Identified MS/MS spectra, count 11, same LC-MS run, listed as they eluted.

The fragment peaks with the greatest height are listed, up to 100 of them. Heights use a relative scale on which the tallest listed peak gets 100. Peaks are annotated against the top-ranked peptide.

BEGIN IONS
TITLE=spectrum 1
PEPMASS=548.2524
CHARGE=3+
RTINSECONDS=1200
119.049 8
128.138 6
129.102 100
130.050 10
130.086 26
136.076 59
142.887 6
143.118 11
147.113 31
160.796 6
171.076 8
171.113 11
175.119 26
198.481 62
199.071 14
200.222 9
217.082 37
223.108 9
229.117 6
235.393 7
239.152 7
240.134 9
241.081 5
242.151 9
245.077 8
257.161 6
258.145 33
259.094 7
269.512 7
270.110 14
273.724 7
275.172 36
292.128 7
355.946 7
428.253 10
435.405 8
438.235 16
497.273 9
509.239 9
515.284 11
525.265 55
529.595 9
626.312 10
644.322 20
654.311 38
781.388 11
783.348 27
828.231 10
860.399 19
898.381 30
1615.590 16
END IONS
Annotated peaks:
147.113 → y1 +K
275.172 → y2 +Q
438.235 → y3 +Y
525.265 → y4 +S
654.311 → y5 +E
783.348 → y6 +E
898.381 → y7 +D
428.253 → b4
515.284 → b5 +S
258.145 → b5(2+)
644.322 → b6 +E
860.399 → b8 +TD
129.102 → y1-H2O
130.086 → y1-NH3
257.161 → y2-H2O
497.273 → b5-H2O
626.312 → b6-H2O
199.071 → internal SE-H2O
217.082 → internal SE
229.117 → internal VE
241.081 → internal EE-H2O
245.077 → internal DE
259.094 → internal EE
292.128 → internal YQ
136.076 → imm. Y
Proposed sequence: KVEASETDEESYQK [very strong]
Backbone bonds with an ion: 10 of 13

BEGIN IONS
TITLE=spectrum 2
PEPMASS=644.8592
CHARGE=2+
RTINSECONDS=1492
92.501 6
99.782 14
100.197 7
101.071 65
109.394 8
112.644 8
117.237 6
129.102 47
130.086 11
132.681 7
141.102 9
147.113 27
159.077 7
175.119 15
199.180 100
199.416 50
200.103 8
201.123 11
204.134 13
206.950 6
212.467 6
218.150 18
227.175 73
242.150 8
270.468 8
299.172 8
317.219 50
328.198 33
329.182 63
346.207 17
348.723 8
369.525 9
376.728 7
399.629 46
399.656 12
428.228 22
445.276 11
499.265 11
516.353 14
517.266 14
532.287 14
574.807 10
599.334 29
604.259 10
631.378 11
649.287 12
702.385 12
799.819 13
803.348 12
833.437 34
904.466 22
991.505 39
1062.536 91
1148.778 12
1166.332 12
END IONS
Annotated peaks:
147.113 → y1 +K
516.353 → y4 +KQI
631.378 → y5 +D
833.437 → y7 +SD
904.466 → y8 +A
991.505 → y9 +S
1062.536 → y10 +A
227.175 → b2 +LL
129.102 → y1-H2O
130.086 → y1-NH3
199.180 → a2
101.071 → imm. Q
Proposed sequence: LLASASDDKQIK [very strong]
Backbone bonds with an ion: 7 of 11

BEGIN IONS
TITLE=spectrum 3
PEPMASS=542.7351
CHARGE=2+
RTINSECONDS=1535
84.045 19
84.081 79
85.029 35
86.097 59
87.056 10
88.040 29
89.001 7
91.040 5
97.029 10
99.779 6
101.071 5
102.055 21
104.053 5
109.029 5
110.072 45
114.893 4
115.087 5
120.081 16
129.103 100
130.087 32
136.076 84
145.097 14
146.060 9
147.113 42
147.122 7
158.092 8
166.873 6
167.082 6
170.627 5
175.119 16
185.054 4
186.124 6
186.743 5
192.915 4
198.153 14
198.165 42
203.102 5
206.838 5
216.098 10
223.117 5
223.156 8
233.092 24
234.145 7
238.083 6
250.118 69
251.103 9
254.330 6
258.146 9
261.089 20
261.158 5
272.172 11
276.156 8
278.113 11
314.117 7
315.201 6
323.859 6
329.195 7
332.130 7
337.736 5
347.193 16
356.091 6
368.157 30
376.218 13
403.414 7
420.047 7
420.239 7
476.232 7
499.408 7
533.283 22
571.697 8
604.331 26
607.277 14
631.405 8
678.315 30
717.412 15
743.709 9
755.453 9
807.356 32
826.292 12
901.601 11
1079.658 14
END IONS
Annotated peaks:
147.113 → y1 +K
276.156 → y2 +E
347.193 → y3 +A
476.232 → y4 +E
607.277 → y5 +M
678.315 → y6 +A
807.356 → y7 +E
278.113 → b2 +NY
129.103 → y1-H2O
130.087 → y1-NH3
258.146 → y2-H2O
261.089 → b2-NH3
87.056 → a1
250.118 → a2
314.117 → internal EAM-H2O
332.130 → internal EAM
84.045 → imm. E-H2O
84.081 → imm. K-NH3
102.055 → imm. E
104.053 → imm. M
136.076 → imm. Y
Proposed sequence: NYEAMEAEK [very strong]
Backbone bonds with an ion: 7 of 8
Looks chimeric with: TEHILDAASK (2+, m/z 542.79): y2 234.145, b3 368.157, y4 376.218, y6 604.331, y7 717.412

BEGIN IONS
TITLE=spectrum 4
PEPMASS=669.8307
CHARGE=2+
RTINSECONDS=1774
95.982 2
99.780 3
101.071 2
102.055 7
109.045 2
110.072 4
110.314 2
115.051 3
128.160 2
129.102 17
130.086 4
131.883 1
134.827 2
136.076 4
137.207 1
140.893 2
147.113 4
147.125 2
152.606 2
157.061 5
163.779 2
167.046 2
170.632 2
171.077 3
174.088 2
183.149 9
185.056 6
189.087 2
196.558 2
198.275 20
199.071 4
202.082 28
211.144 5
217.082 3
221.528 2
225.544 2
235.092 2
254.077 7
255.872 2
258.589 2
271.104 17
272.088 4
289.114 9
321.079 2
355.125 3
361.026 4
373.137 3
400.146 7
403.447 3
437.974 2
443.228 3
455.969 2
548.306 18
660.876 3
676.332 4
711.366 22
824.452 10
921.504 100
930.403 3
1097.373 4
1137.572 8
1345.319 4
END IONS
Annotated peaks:
147.113 → y1 +K
548.306 → y5
711.366 → y6 +Y
824.452 → y7 +I
921.504 → y8 +P
1137.572 → y10 +SE
202.082 → b2 +SN
289.114 → b3 +S
129.102 → y1-H2O
130.086 → y1-NH3
185.056 → b2-NH3
271.104 → b3-H2O
272.088 → b3-NH3
400.146 → b4-H2O
174.088 → a2
183.149 → internal PI-CO
189.087 → internal SE-CO
199.071 → internal SE-H2O
211.144 → internal PI
217.082 → internal SE
676.332 → internal PIYSQS
101.071 → imm. Q
102.055 → imm. E
136.076 → imm. Y
Proposed sequence: SNSEPIYSQSVK [very strong]
Backbone bonds with an ion: 7 of 11

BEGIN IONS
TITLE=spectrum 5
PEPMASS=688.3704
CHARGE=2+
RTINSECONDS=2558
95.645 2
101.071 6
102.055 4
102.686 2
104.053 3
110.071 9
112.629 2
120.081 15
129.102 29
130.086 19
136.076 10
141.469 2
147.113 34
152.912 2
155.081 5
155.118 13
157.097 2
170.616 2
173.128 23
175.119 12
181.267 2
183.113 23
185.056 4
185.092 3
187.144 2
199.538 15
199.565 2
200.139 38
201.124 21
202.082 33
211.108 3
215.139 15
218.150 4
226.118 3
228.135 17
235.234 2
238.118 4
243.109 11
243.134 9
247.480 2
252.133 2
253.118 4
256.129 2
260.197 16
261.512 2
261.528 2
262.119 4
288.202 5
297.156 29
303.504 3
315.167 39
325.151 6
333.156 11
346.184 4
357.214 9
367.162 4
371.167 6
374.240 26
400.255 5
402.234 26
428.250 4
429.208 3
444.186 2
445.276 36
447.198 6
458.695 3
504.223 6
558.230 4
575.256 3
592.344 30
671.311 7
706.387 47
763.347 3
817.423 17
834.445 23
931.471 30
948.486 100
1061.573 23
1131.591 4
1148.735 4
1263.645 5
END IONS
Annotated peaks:
147.113 → y1 +K
260.197 → y2 +I
374.240 → y3 +N
445.276 → y4 +A
592.344 → y5 +F
706.387 → y6 +N
834.445 → y7 +Q
948.486 → y8 +N
1061.573 → y9 +L
201.124 → b2 +IS
315.167 → b3 +N
428.250 → b4 +L
931.471 → b8
129.102 → y1-H2O
130.086 → y1-NH3
357.214 → y3-NH3
817.423 → y7-NH3
183.113 → b2-H2O
297.156 → b3-H2O
173.128 → a2
400.255 → a4
200.139 → internal NL-CO
202.082 → internal SN
228.135 → internal NL
243.109 → internal NQ
262.119 → internal NF
333.156 → internal NFA
429.208 → internal SNLN
447.198 → internal NFAN
504.223 → internal NQNF
101.071 → imm. Q
120.081 → imm. F
Proposed sequence: ISNLNQNFANIK [very strong]
Backbone bonds with an ion: 10 of 11

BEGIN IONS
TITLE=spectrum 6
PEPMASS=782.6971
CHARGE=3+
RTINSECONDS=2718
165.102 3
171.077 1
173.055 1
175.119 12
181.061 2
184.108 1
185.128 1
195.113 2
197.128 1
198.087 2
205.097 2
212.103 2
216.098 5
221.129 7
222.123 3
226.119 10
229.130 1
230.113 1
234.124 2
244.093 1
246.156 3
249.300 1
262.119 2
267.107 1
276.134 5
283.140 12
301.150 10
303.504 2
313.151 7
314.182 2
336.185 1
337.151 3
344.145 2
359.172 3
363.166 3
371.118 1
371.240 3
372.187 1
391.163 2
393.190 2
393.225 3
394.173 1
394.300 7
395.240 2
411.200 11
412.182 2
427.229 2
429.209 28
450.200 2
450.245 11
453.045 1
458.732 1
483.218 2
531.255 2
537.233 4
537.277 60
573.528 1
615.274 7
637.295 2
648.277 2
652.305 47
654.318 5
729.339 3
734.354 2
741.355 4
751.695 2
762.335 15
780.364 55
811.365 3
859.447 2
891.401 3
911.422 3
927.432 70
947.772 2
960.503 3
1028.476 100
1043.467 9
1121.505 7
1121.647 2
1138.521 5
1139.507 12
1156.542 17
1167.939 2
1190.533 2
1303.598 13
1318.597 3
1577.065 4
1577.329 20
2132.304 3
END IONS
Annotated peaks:
175.119 → y1 +R
246.156 → y2 +A
393.225 → y3 +F
450.245 → y4 +G
537.277 → y5 +S
652.305 → y6 +D
780.364 → y7 +Q
927.432 → y8 +F
1028.476 → y9 +T
1156.542 → y10 +Q
1303.598 → y11 +F
173.055 → b2 +DG
301.150 → b3 +K
429.209 → b4 +Q
654.318 → b6 +PQ
741.355 → b7 +S
1043.467 → b10 +STN
1190.533 → b11 +F
1318.597 → b12 +Q
229.130 → y2-NH3
1138.521 → y10-H2O
1139.507 → y10-NH3
283.140 → b3-H2O
411.200 → b4-H2O
412.182 → b4-NH3
637.295 → b6-NH3
811.365 → b8-NH3
911.422 → b9-H2O
198.087 → internal QS-H2O
205.097 → internal GF
212.103 → internal QT-H2O
216.098 → internal QS
226.119 → internal QP
230.113 → internal QT
234.124 → internal NF-CO
244.093 → internal QD
262.119 → internal NF
276.134 → internal FQ
313.151 → internal PQS
314.182 → internal GKQ
363.166 → internal TNF
391.163 → internal FQD
450.200 → internal STNF
615.274 → internal PQSSTN
Proposed sequence: DGKQPQSSTNFQTFQDSGFAR [very strong]
Backbone bonds with an ion: 16 of 20

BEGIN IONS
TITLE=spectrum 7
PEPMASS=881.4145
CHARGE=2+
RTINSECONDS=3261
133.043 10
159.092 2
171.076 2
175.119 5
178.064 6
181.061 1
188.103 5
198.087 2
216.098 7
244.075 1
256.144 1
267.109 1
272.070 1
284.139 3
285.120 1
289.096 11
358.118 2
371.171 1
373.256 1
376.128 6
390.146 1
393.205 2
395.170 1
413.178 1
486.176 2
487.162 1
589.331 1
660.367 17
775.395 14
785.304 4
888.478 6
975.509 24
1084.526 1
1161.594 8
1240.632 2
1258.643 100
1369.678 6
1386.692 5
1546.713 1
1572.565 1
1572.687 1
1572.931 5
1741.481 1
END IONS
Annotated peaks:
175.119 → y1 +R
373.256 → y3 +VV
589.331 → y5 +SE
660.367 → y6 +A
775.395 → y7 +D
888.478 → y8 +I
975.509 → y9 +S
1161.594 → y10 +W
1258.643 → y11 +P
1386.692 → y12 +Q
216.098 → b2 +NT
376.128 → b3 +C[Carbamidomethyl]
1240.632 → y11-H2O
1369.678 → y12-NH3
198.087 → b2-H2O
358.118 → b3-H2O
486.176 → b4-H2O
487.162 → b4-NH3
188.103 → a2
256.144 → internal PW-CO
284.139 → internal PW
289.096 → internal C[Carbamidomethyl]Q
371.171 → internal PWS
390.146 → internal TC[Carbamidomethyl]Q
133.043 → imm. C(cam)
159.092 → imm. W
Proposed sequence: NTC[Carbamidomethyl]QPWSIDASEVVR [very strong]
Backbone bonds with an ion: 11 of 14

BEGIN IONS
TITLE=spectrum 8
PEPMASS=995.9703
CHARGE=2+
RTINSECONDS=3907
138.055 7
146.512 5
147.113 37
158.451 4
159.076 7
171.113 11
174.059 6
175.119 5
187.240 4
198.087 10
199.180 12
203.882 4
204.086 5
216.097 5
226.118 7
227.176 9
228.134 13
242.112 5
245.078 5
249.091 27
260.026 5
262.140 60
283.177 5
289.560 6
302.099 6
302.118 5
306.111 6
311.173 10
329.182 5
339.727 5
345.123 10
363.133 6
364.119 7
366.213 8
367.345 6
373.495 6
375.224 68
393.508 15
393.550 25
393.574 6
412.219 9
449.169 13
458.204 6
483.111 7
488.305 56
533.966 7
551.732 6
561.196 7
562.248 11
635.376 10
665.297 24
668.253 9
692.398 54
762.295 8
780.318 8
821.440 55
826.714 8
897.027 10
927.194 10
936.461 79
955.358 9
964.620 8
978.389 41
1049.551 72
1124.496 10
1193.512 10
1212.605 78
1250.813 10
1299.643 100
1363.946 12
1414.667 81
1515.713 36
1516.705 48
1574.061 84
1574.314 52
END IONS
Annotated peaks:
147.113 → y1 +K
262.140 → y2 +D
375.224 → y3 +L
488.305 → y4 +L
635.376 → y5 +F
692.398 → y6 +G
821.440 → y7 +E
936.461 → y8 +D
1049.551 → y9 +L
1212.605 → y10 +Y
1299.643 → y11 +S
1414.667 → y12 +D
1515.713 → y13 +T
171.113 → b2 +LG
228.134 → b3 +G
329.182 → b4 +T
311.173 → b4-H2O
412.219 → b5-CH4SO
458.204 → b5-H2O
159.076 → internal GT
198.087 → internal GGT-H2O
199.180 → internal LL-CO
216.097 → internal GGT
227.176 → internal LL
245.078 → internal DE
249.091 → internal TM[Oxidation]
302.099 → internal DEG
306.111 → internal GTM[Oxidation]
363.133 → internal GGTM[Oxidation]
364.119 → internal M[Oxidation]TD
449.169 → internal DEGF
1516.705 → y13 13C
Proposed sequence: LGGTM[Oxidation]TDSYLDEGFLLDK [very strong]
Backbone bonds with an ion: 16 of 17

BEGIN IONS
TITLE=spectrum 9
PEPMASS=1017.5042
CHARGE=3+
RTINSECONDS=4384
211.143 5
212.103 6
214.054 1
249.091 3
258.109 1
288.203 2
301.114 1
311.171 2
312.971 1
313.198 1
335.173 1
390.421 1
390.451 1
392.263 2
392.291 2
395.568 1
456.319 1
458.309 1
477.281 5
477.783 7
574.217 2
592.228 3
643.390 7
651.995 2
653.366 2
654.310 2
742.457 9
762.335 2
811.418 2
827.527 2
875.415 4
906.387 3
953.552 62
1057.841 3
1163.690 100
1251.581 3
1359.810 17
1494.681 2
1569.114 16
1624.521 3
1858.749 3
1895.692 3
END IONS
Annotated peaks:
288.203 → y2 +LR
458.309 → y4 +GI
643.390 → y6 +NA
742.457 → y7 +V
953.552 → y9 +PN
477.281 → y9(2+)
1163.690 → y11 +PL
1359.810 → y13 +PV
249.091 → b2 +TM[Oxidation]
592.228 → b5 +LDD
762.335 → b7 +LG
875.415 → b8 +L
574.217 → b5-H2O
811.418 → b8-CH4SO
211.143 → internal PL
212.103 → internal PN
258.109 → internal EQ
301.114 → internal QGD
311.171 → internal PNV
Proposed sequence: TM[Oxidation]LDDLGLEEQGDEEPVPLPNVNAGILR [strong]
Backbone bonds with an ion: 11 of 27

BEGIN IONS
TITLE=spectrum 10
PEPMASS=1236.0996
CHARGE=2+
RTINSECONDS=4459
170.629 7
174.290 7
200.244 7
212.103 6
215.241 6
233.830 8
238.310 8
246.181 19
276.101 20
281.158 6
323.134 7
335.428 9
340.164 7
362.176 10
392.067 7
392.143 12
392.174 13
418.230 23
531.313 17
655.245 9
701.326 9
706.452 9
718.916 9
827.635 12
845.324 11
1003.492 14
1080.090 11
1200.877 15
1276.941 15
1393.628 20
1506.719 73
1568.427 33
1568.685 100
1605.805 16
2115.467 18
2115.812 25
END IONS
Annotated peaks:
246.181 → y2 +VK
418.230 → y4 +GD
531.313 → y5 +I
1003.492 → y9
1393.628 → y12 +DFQ
1506.719 → y13 +L
1605.805 → y14 +V
362.176 → b3 +TLM[Oxidation]
701.326 → b6-H2O
Proposed sequence: TLM[Oxidation]QQTFVLDFQEDDLIGDVK [strong]
Backbone bonds with an ion: 8 of 20

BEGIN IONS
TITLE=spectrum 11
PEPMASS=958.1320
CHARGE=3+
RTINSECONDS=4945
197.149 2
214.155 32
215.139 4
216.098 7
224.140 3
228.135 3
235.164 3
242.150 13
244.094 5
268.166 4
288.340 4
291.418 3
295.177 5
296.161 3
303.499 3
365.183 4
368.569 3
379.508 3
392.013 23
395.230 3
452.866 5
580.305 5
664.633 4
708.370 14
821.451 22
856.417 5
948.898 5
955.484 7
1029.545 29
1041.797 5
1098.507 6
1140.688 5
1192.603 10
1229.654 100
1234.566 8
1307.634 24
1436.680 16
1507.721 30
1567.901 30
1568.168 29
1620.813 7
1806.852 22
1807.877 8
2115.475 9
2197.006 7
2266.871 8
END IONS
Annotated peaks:
580.305 → y4
708.370 → y5 +Q
821.451 → y6 +L
1029.545 → y8 +AH
1192.603 → y9 +Y
1307.634 → y10 +D
1507.721 → y12 +AE
1620.813 → y13 +I
1806.852 → y15 +GE
242.150 → b2 +QI
1436.680 → b13
224.140 → b2-H2O
295.177 → b3-H2O
296.161 → b3-NH3
1234.566 → b11-H2O
214.155 → a2
216.098 → internal SQ
Proposed sequence: QIASQFDLYGEIAEDYAHLQEYIR [strong]
Backbone bonds with an ion: 11 of 23

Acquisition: In terms of species, the sample is from Schistosoma mansoni. The sample: material: esophageal fragment; time: adult, 45 days after mouse infection. Protein cleavage by trypsin.